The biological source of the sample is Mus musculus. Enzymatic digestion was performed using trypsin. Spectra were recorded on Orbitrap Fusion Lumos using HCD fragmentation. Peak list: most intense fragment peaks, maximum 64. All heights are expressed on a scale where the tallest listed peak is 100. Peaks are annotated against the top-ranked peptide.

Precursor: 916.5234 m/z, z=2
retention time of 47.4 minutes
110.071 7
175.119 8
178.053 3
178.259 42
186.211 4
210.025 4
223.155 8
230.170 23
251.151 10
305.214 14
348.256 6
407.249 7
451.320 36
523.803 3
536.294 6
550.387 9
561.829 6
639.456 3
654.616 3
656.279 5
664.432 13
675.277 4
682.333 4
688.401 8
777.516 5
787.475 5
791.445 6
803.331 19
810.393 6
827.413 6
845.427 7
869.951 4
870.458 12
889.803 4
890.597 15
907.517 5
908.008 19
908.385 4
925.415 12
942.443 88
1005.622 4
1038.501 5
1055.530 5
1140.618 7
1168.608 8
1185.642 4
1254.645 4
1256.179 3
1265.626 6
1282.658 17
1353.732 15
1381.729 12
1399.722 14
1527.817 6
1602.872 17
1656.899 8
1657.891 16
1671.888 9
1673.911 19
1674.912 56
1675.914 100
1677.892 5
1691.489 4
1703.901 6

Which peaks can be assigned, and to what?
451.32 [y1]; 550.39 [y2]; 664.43 [y3]; 777.52 [y4]; 890.60 [y5]; 1005.62 [y6]; 791.45 [y10^2]; 251.15 [b2]; 407.25 [b3]; 536.29 [b4]; 827.41 [b6]; 942.44 [b7]; 1055.53 [b8]; 1168.61 [b9]; 1282.66 [b10]; 1381.73 [b11]; 682.33 [b5-17]; 810.39 [b6-17]; 925.42 [b7-17]; 1038.50 [b8-17]; 1265.63 [b10-17]; 223.16 [a2]; 1140.62 [a9]; 1353.73 [a11]; 907.52 [precursor-18^2]; 908.01 [precursor-17^2]; 110.07 [immonium H]; 305.21 [whole tag]

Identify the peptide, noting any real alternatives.
HLREYQDLLNVK[TMTpro] (prob. 99%)

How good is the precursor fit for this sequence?
Calculation gives m/z 916.5211, hence an error of +2.5 ppm.